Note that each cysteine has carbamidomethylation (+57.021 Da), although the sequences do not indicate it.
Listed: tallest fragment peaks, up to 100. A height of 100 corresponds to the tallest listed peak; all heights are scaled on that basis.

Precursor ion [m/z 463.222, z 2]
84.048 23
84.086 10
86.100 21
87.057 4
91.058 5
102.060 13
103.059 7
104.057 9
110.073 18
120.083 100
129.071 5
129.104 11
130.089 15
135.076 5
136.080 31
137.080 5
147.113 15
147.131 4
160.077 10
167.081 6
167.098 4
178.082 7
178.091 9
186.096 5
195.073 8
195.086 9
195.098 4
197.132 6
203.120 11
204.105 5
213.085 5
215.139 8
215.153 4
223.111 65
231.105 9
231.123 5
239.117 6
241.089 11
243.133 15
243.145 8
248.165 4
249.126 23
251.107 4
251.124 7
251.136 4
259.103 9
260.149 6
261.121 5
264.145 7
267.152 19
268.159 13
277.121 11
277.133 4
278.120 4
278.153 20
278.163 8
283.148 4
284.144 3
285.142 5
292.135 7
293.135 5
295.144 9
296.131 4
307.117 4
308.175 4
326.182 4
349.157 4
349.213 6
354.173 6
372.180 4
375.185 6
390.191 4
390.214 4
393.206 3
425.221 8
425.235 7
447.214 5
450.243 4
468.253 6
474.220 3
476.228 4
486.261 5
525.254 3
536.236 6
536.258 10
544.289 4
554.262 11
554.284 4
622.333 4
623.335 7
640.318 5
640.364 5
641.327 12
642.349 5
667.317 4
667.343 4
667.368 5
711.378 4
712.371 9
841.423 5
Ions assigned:
147.113 → y(1) +K
278.153 → y(2) +M
425.221 → y(3) +F
554.262 → y(4) +E
667.343 → y(5) +I
372.180 → b(3) +EEI
536.258 → y(4)-H2O
390.191 → y(6)-NH3^2+
354.173 → b(3)-H2O
120.083 → Imm-F
Peptide call: EEIEFMK (95%)
Chemical formula: C41H64N8O14S
Explained intensity: 20%
Precursor neutral mass: 924.429 Da
Stretches of unproven order: none

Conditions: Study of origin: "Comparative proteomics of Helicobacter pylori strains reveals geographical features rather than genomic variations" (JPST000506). Recorded for this sample: organism: Helicobacter pylori. Proteins were subjected to digestion with trypsin.